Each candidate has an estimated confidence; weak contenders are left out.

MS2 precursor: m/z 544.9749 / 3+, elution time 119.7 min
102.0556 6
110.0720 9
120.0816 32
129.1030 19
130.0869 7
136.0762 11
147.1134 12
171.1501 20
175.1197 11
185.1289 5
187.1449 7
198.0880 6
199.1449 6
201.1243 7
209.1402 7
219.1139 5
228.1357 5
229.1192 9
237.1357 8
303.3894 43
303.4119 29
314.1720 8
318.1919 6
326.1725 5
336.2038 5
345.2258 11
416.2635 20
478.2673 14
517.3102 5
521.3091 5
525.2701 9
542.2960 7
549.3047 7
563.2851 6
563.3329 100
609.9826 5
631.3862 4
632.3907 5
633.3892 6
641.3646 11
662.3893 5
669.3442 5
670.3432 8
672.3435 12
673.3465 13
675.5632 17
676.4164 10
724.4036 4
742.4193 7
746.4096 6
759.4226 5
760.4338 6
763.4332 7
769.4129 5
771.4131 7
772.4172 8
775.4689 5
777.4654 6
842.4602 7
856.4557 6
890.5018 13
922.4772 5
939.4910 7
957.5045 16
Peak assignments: 175.1197 -> y1, 345.2258 -> y3, 416.2635 -> y4, 563.3329 -> y5, 676.4164 -> y6, 777.4654 -> y7, 542.2960 -> b5, 641.3646 -> b6, 742.4193 -> b7, 856.4557 -> b8, 957.5045 -> b9, 760.4338 -> y7-NH3, 525.2701 -> b5-NH3, 724.4036 -> b7-H2O, 939.4910 -> b9-H2O, 120.0816 -> imm(F)
Rank 1: KDIANVTNTIFALGR, probability 99%
Chemical formula: C72H121N21O22 | Calculated mass: 1631.8995 Da | Error: +2.1 ppm | Explained intensity: 38% | Cleavages seen: 9 of 14 | Source protein: Muscle-specific protein 20 (Mp20, P14318) | Location: 106-120 | Organism: Drosophila melanogaster | Measured neutral mass: 1631.903 Da

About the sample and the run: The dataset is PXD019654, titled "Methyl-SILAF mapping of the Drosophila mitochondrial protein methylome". Sampled organism(s): Drosophila melanogaster. Digest: trypsin. Ion dissociation was performed by HCD.